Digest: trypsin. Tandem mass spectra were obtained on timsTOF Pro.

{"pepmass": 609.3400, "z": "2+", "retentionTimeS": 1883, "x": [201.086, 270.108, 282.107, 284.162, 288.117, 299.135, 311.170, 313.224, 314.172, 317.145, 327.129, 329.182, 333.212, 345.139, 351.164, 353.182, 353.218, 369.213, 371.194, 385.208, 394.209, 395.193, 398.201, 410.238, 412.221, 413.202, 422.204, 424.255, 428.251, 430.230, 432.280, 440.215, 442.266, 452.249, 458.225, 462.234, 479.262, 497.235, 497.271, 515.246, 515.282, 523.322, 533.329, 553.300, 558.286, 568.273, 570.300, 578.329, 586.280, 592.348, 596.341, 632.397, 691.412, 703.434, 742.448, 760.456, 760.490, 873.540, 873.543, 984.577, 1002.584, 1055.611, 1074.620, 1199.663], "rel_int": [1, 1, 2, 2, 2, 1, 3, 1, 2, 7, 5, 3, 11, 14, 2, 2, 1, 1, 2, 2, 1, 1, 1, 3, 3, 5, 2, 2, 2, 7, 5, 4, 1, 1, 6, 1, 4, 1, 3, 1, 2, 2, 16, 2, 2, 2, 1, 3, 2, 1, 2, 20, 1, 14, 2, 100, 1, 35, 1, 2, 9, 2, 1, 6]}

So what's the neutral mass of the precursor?
That works out to 1216.665 Da: (m/z − 1.00728) × 2.

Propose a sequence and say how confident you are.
{"GSAELGAVTVSVK": 0.99}

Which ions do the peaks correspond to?
ion	m/z
AE internal	201.09
SAE-18 internal	270.11
SAE internal	288.12
AEL internal	314.17
a4	317.15
b4-18	327.13
GAVT internal	329.18
y3	333.21
b4	345.14
AELG internal	371.19
a5	430.23
y4	432.28
b5-18	440.22
b5	458.23
b6-18	497.24
b6	515.25
y5	533.33
a7	558.29
b7-18	568.27
b7	586.28
y6	632.40
y7	703.43
y8-18	742.45
y8	760.46
y9	873.54
y10-18	984.58
y10	1002.58
y11-18	1055.61

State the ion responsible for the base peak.
That peak, m/z 760.456, is y8: the last 8 residues (GAVTVSVK), charge 1+.

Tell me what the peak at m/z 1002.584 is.
m/z 1002.584 is labelled y10, which refers to the last 10 residues (ELGAVTVSVK), charge 1+.

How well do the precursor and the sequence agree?
The error is -0.7 ppm relative to the theoretical m/z of 609.3404.